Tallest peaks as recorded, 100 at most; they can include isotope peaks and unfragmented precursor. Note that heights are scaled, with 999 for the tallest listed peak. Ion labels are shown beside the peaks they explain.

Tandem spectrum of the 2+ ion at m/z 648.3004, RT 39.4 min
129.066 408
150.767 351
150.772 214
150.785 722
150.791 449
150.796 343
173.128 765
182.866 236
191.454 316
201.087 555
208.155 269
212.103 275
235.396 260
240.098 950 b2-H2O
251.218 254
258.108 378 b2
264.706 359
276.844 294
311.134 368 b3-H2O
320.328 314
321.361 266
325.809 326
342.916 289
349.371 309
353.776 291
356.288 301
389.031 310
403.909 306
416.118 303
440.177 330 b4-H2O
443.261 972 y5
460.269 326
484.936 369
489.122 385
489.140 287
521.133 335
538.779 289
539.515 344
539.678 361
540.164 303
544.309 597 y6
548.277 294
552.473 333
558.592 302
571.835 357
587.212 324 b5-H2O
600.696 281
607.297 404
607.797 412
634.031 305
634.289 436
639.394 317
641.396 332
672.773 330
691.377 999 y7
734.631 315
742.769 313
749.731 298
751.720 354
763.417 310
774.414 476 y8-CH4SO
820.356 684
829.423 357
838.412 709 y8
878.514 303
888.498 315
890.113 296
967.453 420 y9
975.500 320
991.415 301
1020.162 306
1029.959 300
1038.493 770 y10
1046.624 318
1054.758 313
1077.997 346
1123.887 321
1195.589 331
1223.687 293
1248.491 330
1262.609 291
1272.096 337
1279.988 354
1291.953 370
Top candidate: EQAEM(+15.99)FTGPAAK 99%
Modified residues: oxidation on M5
Calculated mass: 1294.5864 Da
Precursor error: -0.1 ppm
Matched intensity: 23%
From protein: Uncharacterized protein (CHLRE_09g396438v5, A0A2K3DEL6)
Protein positions: 964-975

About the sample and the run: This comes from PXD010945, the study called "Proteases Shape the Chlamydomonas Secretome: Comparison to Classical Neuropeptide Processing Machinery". Species sampled: Chlamydomonas reinhardtii. Recorded for this sample: material: soluble secretome of mating gametes; extract: SDS-PAGE gel slice, tryptic digest. Protease used: trypsin. Measured on Orbitrap Fusion.